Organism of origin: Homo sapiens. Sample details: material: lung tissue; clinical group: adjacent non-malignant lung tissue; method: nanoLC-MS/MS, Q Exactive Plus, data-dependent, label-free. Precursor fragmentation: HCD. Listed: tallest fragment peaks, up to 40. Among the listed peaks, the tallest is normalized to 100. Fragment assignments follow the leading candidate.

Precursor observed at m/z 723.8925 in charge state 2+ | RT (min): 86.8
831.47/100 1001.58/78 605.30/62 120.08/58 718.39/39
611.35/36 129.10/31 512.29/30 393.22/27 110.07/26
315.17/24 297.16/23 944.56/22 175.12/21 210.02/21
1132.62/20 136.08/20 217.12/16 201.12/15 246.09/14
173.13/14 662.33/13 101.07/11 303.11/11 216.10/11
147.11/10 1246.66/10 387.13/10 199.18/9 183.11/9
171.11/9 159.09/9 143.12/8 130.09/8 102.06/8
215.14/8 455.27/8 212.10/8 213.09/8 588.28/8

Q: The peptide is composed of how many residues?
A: Residue count: 13.

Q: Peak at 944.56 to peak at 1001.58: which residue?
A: With a residue mass of 57.02, glycine (G) matches the gap of 57.02.

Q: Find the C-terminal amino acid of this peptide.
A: It is arginine (R).

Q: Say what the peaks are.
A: 120.08: immonium F | 143.12: internal-GI-CO | 171.11: internal-GI | 173.13: a2 | 175.12: y1 | 183.11: b2-H2O | 201.12: b2 | 213.09: internal-PD | 216.10: internal-TN | 246.09: internal-NM | 297.16: b3-H2O | 303.11: internal-NMG | 315.17: b3 | 393.22: y3 | 588.28: y5-NH3 | 605.30: y5 | 718.39: y6 | 831.47: y7 | 944.56: y8 | 1001.58: y9 | 1132.62: y10 | 1246.66: y11

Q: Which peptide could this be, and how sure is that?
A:
  VTNMGIIIPDFAR [confident, 99%]

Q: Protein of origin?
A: Apolipoprotein B-100 (APOB, P04114), residues 884 to 896.

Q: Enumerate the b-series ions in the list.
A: b2 and b3.

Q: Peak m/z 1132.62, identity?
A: The signal at m/z 1132.62 corresponds to y10, namely the last 10 residues (MGIIIPDFAR), charge 1+.